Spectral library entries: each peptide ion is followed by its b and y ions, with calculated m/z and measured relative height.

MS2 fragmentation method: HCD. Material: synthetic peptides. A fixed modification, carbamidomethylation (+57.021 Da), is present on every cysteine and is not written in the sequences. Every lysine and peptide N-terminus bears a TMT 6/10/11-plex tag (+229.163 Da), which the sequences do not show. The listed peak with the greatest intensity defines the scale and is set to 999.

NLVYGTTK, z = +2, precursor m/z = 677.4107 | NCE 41
344.213 999 b_1
376.276 360 y_1
457.297 939 b_2
477.323 250 y_2
556.366 729 b_3
578.371 70 y_3
635.393 410 y_4
719.429 240 b_4
776.450 140 b_5
798.456 579 y_5
877.498 40 b_6
897.524 200 y_6
1010.608 120 y_7

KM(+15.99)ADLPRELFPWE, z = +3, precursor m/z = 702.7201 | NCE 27
148.060 130 y_1
294.218 80 b_1++
334.140 90 y_2
367.735 40 b_2++
403.254 60 b_3++
431.193 779 y_3
460.767 609 b_4++
517.309 140 b_5++
578.261 100 y_4
708.408 150 b_8++
764.950 160 b_9++
838.484 999 b_10++
980.050 100 b_12++
1073.542 70 y_8
1186.625 200 y_9

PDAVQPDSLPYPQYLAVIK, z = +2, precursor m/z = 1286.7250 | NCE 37
376.276 589 y_1
442.250 999 b_2
489.360 370 y_2
513.287 789 b_3
588.428 220 y_3
612.355 649 b_4
659.465 220 y_4
740.414 829 b_5
772.549 110 y_5
837.467 20 b_6
952.494 230 b_7
1039.526 200 b_8
1152.610 200 b_9
1160.724 160 y_8
1249.663 20 b_10
1323.787 20 y_9
1412.726 50 b_11
1420.840 70 y_10

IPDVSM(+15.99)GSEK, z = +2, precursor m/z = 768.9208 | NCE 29
343.254 999 b_1
376.276 100 y_1
505.318 20 y_2
555.334 300 b_3
592.350 20 y_3
597.797 350 y_9++
649.372 70 y_4
654.402 60 b_4
741.434 20 b_5
796.407 20 y_5
883.439 70 y_6
982.508 170 y_7
1097.535 30 y_8
1161.566 30 b_9
1194.587 689 y_9

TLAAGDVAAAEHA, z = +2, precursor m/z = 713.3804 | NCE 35
227.114 999 y_2
331.218 170 b_1
356.156 120 y_3
427.194 110 y_4
444.302 140 b_2
498.231 90 y_5
515.339 280 b_3
569.268 40 y_6
586.376 170 b_4
643.398 110 b_5
668.336 30 y_7
668.857 60 b_12++
758.425 929 b_6
857.493 350 b_7
928.530 350 b_8
999.567 290 b_9
1070.604 180 b_10
1199.647 230 b_11

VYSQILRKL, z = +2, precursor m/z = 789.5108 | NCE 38
329.239 999 b_1
489.360 350 y_2
492.302 450 b_2
545.335 150 b_7++
579.334 160 b_3
625.395 200 y_8++
645.461 80 y_3
707.393 290 b_4
723.964 300 b_8++
758.545 110 y_4
820.477 260 b_5
871.629 130 y_5
933.561 160 b_6
999.688 100 y_6
1086.720 400 y_7
1089.662 110 b_7
1249.783 889 y_8

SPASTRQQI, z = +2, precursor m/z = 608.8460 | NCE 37
132.102 40 y_1
260.160 50 y_2
317.202 999 b_1
388.219 30 y_3
415.240 310 b_6++
450.749 50 y_8++
479.269 130 b_7++
485.292 250 b_3
543.299 170 b_8++
572.324 300 b_4
645.368 90 y_5
673.372 210 b_5
732.400 90 y_6
803.437 50 y_7
829.473 40 b_6
900.490 809 y_8
957.531 20 b_7

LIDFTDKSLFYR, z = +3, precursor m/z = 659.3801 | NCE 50
175.119 999 y_1
338.182 170 y_2
343.254 869 b_1
456.338 300 b_2
485.251 120 y_3
521.816 30 y_6++
571.365 979 b_3
598.335 90 y_4
646.387 60 b_7++
685.367 110 y_5
689.903 20 b_8++
703.388 10 y_9++
718.434 140 b_4
819.481 50 b_5
934.508 180 b_6
1042.625 50 y_6